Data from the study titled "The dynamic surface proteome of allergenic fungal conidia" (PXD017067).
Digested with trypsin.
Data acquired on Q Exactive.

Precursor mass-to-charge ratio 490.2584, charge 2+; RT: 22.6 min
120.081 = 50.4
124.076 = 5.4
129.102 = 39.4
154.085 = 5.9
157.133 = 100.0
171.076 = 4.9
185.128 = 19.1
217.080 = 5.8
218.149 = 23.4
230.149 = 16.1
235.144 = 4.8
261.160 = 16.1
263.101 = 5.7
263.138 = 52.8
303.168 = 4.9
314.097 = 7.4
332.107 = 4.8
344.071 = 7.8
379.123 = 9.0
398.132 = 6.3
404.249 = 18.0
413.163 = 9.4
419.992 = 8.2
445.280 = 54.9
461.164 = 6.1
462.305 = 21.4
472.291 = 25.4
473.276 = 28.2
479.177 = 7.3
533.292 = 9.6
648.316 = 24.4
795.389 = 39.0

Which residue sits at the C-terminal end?
Lysine, i.e. K.

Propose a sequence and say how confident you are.
* ALFDESVAK, near certain, 99%

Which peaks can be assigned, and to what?
mz,ion
120.081,immonium F
129.102,y1-18
157.133,a2
185.128,b2
217.080,int. ES
218.149,y2
261.160,int. LF
263.101,int. FD
314.097,int. DES-18
332.107,int. DES
404.249,y4
479.177,int. FDES
533.292,y5
648.316,y6
795.389,y7